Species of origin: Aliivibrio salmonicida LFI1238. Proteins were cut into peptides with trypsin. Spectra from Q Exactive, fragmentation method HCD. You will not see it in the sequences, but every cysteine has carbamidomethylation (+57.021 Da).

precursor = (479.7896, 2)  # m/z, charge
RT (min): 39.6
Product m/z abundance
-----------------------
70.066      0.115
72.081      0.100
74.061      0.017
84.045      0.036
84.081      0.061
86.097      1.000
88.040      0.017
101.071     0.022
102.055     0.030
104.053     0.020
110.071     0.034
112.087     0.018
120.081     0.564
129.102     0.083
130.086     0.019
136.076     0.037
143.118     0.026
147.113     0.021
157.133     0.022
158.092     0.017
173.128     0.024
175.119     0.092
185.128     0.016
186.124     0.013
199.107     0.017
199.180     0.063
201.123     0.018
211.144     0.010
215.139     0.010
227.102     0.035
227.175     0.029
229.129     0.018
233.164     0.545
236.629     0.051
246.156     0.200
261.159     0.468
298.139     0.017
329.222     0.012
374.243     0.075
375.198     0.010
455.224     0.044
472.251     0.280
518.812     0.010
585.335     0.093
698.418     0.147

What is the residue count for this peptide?
8 amino acid residues.

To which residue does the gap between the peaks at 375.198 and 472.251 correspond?
Subtraction gives 97.053, which matches the residue mass of proline (P) (97.053).

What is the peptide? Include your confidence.
LFLLPEAR
Certainty: firm, 99%

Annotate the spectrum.
* 175.119 = y1
* 246.156 = y2
* 375.198 = y3
* 472.251 = y4
* 236.629 = y4^2+
* 585.335 = y5
* 698.418 = y6
* 261.159 = b2
* 374.243 = b3
* 158.092 = y1-17
* 229.129 = y2-17
* 455.224 = y4-17
* 233.164 = a2
* 199.107 = internal-PE-28
* 199.180 = internal-LL-28
* 211.144 = internal-LP
* 227.102 = internal-PE
* 227.175 = internal-LL
* 298.139 = internal-PEA
* 70.066 = imm(P)
* 84.045 = imm(E-18)
* 86.097 = imm(L/I)
* 102.055 = imm(E)
* 112.087 = imm(R-17)
* 120.081 = imm(F)

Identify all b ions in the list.
b2 and b3.

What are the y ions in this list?
y1, y2, y3, y4, y5 and y6.

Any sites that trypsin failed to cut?
None.